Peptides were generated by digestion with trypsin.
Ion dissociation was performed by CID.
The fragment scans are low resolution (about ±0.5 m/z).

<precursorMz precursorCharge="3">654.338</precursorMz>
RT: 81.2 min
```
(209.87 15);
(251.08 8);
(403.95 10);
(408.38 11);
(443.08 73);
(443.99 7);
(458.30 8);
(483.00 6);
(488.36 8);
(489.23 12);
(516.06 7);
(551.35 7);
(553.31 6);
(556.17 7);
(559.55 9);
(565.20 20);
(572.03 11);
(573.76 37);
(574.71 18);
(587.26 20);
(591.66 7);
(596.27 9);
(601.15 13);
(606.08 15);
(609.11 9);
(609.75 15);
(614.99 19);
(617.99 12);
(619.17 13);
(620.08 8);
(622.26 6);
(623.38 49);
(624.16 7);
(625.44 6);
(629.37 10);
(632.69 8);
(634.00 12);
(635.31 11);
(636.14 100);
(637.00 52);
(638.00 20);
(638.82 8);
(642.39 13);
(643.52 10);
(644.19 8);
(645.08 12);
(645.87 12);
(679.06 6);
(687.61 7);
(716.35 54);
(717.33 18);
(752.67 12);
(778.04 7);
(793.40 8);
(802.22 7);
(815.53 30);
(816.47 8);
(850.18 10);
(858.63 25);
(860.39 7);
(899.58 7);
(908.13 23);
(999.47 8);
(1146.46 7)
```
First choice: GLTHFDVDNFVEEVLVK (confidence 0.99)
Mods: none
Chemical formula: C90H137N21O28
Theoretical neutral mass: 1959.9942 Da
Matched intensity: 41%
Residues the ladder does not order: G1-F5, V14-L15
Marked peaks: 458.30 [y4], 587.26 [y5], 716.35 [y6], 815.53 [y7], 408.38 [y7²⁺], 596.27 [y10²⁺], 645.87 [y11²⁺], 556.17 [b5], 443.08 [b8²⁺], 999.47 [b9], 1146.46 [b10], 573.76 [b10²⁺], 623.38 [b11²⁺], 752.67 [b13²⁺], 858.63 [b15²⁺], 908.13 [b16²⁺], 717.33 [y6 M+1], 816.47 [y7 M+1]